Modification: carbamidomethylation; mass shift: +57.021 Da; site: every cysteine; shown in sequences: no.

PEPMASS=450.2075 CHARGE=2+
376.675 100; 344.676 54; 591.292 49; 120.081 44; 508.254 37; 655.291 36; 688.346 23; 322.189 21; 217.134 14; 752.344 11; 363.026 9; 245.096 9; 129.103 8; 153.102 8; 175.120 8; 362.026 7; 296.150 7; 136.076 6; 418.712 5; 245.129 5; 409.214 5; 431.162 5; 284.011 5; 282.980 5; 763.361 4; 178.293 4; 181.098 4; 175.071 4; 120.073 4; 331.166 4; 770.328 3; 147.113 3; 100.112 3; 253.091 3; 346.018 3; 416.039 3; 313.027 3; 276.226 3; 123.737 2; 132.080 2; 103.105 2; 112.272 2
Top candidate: FPM(ox)GEFR 98%
Mods: oxidation on M3 | Theoretical neutral mass: 898.4007 Da | Error: -0.3 ppm | Share of listed intensity explained: 77% | Cleavages seen: 5 of 6 | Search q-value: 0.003 | Observed mass: 898.400 Da
Fragment matches: 120.08 immonium F | 175.12 y1 | 217.13 a2 | 245.10 PM(ox) internal | 245.13 b2 | 322.19 y2 | 344.68 y6-CH4SO++ | 376.68 y6++ | 431.16 PM(ox)GE internal | 508.25 y4 | 591.29 y5-CH4SO | 655.29 y5 | 688.35 y6-CH4SO | 752.34 y6

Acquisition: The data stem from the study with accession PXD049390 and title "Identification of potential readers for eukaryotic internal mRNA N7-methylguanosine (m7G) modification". Organism: Homo sapiens. The sample: strain: HepG2; material: cell lysate; extract: biotinylated RNA probe streptavidin pull-down; fraction: gel band 03. Proteins were digested with trypsin. Acquisition was done on Orbitrap Fusion Lumos.